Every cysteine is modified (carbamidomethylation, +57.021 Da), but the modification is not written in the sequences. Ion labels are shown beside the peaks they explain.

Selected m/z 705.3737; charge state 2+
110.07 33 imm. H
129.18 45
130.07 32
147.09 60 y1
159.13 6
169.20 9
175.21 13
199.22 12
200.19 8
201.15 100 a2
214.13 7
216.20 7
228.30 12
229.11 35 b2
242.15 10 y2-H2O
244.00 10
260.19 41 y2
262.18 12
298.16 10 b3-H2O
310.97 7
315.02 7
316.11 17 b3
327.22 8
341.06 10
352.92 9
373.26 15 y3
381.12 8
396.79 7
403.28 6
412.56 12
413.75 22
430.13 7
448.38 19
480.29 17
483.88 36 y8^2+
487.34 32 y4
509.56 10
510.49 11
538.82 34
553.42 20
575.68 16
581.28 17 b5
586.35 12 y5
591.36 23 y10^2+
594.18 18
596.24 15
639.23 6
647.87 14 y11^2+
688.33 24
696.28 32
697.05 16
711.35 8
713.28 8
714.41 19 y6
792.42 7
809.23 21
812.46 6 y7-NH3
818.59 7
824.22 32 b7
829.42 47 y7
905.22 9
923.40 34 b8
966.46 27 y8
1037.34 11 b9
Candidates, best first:
1) DLSQHDQVNLLK, probability 99%
Monoisotopic mass: 1408.7310 Da | Backbone bonds with an ion: 11 of 11 | Stretches of unproven order: none

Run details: Spectral libraries for DIA and PRM assays of viral proteins were also generated. Cell lysates digested, fractionated, analysed by LC-MS/MS on an Orbitrap Fusion Lumos. Enzyme used for proteolysis: trypsin. Instrument = Orbitrap Fusion Lumos. Fragment tolerance: 0.5 m/z.